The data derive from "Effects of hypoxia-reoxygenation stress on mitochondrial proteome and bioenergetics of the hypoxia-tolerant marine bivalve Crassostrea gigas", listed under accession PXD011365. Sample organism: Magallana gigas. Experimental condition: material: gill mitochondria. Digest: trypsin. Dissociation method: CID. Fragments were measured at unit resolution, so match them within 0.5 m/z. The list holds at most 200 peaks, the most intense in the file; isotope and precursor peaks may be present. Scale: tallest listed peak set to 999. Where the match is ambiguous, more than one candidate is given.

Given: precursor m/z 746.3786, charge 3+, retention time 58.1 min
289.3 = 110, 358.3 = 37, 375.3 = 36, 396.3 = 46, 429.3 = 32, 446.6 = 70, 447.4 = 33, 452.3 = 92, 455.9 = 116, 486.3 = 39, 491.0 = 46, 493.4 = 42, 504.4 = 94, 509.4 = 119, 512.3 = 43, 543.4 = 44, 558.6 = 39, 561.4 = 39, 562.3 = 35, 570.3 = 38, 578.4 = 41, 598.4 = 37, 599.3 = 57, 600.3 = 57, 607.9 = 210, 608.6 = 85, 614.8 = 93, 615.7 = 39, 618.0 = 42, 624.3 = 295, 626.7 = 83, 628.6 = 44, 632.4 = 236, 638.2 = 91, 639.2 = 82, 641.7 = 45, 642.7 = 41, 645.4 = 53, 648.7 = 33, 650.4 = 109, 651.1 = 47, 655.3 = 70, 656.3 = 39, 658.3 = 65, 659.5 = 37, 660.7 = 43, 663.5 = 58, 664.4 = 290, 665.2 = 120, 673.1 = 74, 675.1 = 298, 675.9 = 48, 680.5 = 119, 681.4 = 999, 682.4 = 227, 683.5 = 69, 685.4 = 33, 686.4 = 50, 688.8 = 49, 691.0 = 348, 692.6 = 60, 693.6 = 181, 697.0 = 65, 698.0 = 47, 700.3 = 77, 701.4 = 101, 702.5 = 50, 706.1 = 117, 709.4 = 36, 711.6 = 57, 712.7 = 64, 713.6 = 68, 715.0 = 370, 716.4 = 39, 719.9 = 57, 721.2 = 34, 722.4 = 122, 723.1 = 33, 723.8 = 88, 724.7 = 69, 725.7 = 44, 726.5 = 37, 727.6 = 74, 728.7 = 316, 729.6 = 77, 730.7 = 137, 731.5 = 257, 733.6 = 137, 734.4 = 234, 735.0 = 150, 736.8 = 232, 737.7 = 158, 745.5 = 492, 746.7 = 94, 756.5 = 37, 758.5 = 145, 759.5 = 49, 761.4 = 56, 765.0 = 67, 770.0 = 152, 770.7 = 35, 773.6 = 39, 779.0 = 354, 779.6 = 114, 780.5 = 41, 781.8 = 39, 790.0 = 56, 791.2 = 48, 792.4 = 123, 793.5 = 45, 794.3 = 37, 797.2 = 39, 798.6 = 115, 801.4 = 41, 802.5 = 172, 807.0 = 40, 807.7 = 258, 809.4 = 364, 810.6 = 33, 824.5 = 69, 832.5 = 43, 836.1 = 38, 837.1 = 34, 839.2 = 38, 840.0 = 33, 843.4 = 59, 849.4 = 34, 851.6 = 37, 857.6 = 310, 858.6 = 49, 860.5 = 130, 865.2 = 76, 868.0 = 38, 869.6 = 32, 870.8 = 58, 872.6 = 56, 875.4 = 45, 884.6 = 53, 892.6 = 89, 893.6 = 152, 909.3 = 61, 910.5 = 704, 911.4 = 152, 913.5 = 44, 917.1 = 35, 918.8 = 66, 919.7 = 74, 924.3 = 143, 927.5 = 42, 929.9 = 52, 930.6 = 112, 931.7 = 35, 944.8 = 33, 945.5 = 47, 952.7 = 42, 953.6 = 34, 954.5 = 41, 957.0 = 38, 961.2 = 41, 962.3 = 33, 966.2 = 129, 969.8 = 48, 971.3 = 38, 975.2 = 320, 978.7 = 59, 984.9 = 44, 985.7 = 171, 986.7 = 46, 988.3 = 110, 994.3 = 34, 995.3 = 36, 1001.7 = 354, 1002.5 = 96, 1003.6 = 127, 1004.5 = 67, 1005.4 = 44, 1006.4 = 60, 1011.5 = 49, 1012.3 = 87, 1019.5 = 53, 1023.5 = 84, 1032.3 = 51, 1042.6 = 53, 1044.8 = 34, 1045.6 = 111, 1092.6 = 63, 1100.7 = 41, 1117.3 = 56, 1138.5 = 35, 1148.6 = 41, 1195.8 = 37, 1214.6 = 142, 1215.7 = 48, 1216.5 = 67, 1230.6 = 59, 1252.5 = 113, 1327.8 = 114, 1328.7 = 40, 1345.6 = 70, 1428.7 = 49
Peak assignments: 289.3 y3, 452.3 y4, 455.9 y9²⁺, 509.4 y5, 607.9 b11²⁺, 624.3 y6, 626.7 y13²⁺, 645.4 b5, 664.4 y7-NH3 or b12²⁺, 681.4 y7, 682.4 y7+i, 691.0 y14²⁺, 706.1 b13-H2O²⁺, 715.0 b13²⁺, 731.5 y15-H2O²⁺, 758.5 b6, 759.5 b6+i, 770.0 b14-H2O²⁺, 779.0 b14²⁺, 792.4 y8-NH3, 793.5 y8-NH3+i, 798.6 b15-H2O²⁺, 807.7 b15²⁺, 809.4 y8, 810.6 y8+i, 857.6 b7, 858.6 b7+i, 893.6 b17²⁺, 910.5 y9, 911.4 y9+i, 966.2 b18-H2O²⁺, 975.2 b18²⁺, 985.7 b8, 986.7 b8+i, 1003.6 b19²⁺, 1023.5 y10, 1042.6 b9, 1138.5 y11, 1214.6 b11, 1215.7 b11+i, 1252.5 y13, 1327.8 b12, 1328.7 b12+i
Suggested sequence: IIRDFIVQGGDITQGN(+0.98)GYGGR
Chance of being right: 90%
Other candidates: none
Modifications: deamidation on N16
Elemental formula: C97H153N29O32
Mass error: -4.3 ppm
Matched intensity: 42%
Cleavages seen: 15 of 20
Stretches of unproven order: I1-F5, G20-R21